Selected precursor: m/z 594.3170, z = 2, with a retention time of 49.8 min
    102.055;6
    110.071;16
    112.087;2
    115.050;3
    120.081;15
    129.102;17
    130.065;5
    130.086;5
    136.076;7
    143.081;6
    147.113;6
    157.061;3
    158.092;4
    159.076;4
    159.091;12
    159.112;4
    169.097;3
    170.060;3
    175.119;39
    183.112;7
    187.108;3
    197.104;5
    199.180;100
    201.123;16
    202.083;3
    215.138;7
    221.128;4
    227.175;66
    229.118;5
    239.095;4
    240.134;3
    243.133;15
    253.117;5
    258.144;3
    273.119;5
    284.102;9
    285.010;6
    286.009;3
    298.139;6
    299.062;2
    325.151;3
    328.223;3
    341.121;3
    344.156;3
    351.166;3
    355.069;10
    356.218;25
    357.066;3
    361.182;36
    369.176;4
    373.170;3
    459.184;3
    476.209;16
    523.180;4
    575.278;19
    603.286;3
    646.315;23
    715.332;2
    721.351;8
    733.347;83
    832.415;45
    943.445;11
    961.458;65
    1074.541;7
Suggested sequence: LLEVSAVDADR (very high, 99%)
Modifications: none
Calculated mass: 1186.6194 Da
Bond coverage: 9 of 10
Source protein: Pre-mRNA-splicing factor Syf2 (Syf2, Q9V5Q4)
Position in protein: 81-91
Organism: Drosophila melanogaster
Residues whose order the peaks leave open: A9-D10
Peak assignments: immonium E 102.055, immonium R-NH3 112.087, y1-NH3 158.092, internal-SA 159.076, internal-VS-CO 159.112, internal-VS-H2O 169.097, y1 175.119, internal-VS 187.108, a2 199.180, internal-EV-CO 201.123, internal-LE-CO 215.138, b2 227.175, internal-EV 229.118, internal-VSA-H2O 240.134, internal-LE 243.133, internal-VSA 258.144, y2-NH3 273.119, a3 328.223, y3-NH3 344.156, b3 356.218, y3 361.182, internal-SAVD 373.170, y4-NH3 459.184, y4 476.209, y5 575.278, y6 646.315, y7-H2O 715.332, y7 733.347, y8 832.415, y9-H2O 943.445, y9 961.458, y10 1074.541

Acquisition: The sample under study is from Drosophila melanogaster. Protease for the digest: trypsin. Acquisition details: instrument Q Exactive, fragmentation HCD.